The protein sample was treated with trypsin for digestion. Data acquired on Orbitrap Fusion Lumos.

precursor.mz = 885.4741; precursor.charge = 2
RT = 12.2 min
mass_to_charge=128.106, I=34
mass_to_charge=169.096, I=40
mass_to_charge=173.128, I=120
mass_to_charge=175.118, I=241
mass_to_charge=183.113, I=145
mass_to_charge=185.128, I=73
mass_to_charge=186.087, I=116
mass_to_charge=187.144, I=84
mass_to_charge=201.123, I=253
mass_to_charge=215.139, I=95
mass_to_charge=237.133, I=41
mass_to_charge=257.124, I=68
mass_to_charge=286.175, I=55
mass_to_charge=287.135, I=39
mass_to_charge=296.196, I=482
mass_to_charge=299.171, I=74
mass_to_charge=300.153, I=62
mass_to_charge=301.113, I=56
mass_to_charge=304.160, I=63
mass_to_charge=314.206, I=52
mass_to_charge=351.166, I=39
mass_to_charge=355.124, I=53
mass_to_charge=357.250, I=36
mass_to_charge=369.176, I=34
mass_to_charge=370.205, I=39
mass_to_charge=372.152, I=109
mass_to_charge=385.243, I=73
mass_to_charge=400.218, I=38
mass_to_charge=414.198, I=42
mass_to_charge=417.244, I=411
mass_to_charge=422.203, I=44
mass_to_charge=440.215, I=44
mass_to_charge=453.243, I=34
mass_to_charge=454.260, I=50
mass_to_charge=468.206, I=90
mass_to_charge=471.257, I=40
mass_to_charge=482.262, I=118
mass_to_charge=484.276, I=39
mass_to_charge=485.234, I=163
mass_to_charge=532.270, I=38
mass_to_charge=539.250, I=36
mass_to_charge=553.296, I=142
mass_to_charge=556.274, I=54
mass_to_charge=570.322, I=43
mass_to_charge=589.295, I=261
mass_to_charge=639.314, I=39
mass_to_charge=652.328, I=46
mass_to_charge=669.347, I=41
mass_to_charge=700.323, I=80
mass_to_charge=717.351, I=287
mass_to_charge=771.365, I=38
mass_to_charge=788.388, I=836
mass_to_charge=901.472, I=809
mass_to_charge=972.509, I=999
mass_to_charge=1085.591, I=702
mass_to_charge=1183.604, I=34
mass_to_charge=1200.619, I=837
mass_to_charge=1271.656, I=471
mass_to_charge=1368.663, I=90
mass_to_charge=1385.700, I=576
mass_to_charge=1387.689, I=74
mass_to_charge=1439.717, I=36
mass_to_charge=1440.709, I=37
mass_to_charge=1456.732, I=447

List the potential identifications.
* VTIANADLALAQGDIER (99%)

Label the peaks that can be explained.
y9+ 972.509
y11+ 1200.619
y7+ 788.388
y8+ 901.472
y10+ 1085.591
y13+ 1385.700
b3-H2O+ 296.196
y12+ 1271.656
y14+ 1456.732
y3+ 417.244
y6+ 717.351
y5+ 589.295
b2+ 201.123
y1+ 175.118
b2-H2O+ 183.113
b6-NH3+ 553.296
a2+ 173.128
b5-NH3+ 482.262
internal AN 186.087
internal ANAD 372.152
internal TI 215.139
y13-NH3+ 1368.663
internal TI-CO 187.144
y6-NH3+ 700.323
internal IAN 299.171
b4+ 385.243
internal IA 185.128
internal ANA 257.124
y2+ 304.160
internal ADL 300.153
internal NAD 301.113
internal TIA 286.175
b3+ 314.206
b6+ 570.322
internal NADL 414.198
internal IANA 370.205
y2-NH3+ 287.135
y4+ 532.270
y7-NH3+ 771.365
y3-NH3+ 400.218
y14-NH3+ isotope 1440.709
a4+ 357.250
y14-NH3+ 1439.717

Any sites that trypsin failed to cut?
No, none.

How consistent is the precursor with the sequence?
Using the theoretical m/z of 885.4732, one obtains an error of +1.0 ppm.

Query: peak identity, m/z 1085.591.
That's y10+ at m/z 1085.591, in other words the last 10 residues (LALAQGDIER), charge 1+.

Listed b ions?
b2, b3, b4 and b6.